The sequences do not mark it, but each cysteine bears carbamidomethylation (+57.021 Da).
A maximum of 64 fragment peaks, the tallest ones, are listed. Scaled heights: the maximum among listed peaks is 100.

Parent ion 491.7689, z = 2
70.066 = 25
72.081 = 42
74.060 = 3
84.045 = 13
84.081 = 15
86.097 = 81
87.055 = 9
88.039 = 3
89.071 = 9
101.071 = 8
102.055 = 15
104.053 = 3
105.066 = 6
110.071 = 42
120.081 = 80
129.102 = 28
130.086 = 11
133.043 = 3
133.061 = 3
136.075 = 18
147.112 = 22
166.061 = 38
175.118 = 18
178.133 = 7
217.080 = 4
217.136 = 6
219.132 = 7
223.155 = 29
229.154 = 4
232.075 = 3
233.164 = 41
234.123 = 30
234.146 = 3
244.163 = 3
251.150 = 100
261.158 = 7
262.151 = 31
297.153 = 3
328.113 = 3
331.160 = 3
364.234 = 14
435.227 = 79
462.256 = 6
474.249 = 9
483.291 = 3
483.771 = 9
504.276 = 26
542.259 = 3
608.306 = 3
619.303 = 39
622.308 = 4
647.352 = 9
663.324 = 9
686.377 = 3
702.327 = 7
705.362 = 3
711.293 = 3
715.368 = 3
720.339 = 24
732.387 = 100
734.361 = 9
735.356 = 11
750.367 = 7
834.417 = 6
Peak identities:
- y1, 175.12
- y2, 262.15
- y4, 504.28
- y5, 619.30
- y6, 732.39
- y7(2+), 435.23
- b2, 251.15
- b3, 364.23
- a2, 223.16
- int(ES), 217.08
- immonium E-H2O, 84.05
- immonium L/I, 86.10
- immonium D, 88.04
- immonium E, 102.06
- immonium H, 110.07
Rank 1: LHLDIESR
Match confidence: confident, 99%
Elemental formula: C42H71N13O14
Mass error: -1.1 ppm
Protein's organism: Nezara viridula
Neutral mass: 981.523 Da
Order not shown by the fragments: I5-E6

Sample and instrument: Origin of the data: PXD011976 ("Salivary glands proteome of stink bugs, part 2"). The sample derives from Nezara viridula. Protease for the digest: trypsin. Instrument of acquisition: Q Exactive Plus.